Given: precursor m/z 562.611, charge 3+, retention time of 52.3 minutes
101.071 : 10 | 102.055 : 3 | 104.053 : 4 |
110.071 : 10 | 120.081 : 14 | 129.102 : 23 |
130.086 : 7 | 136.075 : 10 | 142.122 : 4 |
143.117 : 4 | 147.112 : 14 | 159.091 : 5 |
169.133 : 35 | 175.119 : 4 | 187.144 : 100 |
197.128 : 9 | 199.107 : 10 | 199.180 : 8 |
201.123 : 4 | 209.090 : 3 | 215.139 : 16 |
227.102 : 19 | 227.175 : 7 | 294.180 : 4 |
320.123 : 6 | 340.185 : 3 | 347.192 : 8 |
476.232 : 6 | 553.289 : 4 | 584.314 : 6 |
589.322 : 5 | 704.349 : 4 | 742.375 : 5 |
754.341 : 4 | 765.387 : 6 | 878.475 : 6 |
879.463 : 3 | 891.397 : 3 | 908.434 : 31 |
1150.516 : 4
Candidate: PVPEITSAHFEEAMK
Confidence: probable, 90%
Modified residues: none; Molecular formula: C75H116N18O24S; Share of listed intensity explained: 32%; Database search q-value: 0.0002; Observed mass: 1684.811 Da; Termini: one end was not made by the enzyme; Order taken from the database: P1-V2, E4-I5, T6-A8, F10-M14
Marked peaks: 102.055: imm(E) | 104.053: imm(M) | 110.071: imm(H) | 120.081: imm(F) | 129.102: y1-H2O | 130.086: y1-NH3 | 147.112: y1 | 169.133: a2 | 197.128: b2 | 294.180: b3 | 340.185: PEI internal | 754.341: y6 | 891.397: y7 | 1150.516: y10

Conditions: The specimen is from Drosophila melanogaster. The proteins were cleaved with trypsin. Note that the data were acquired on Q Exactive with HCD fragmentation.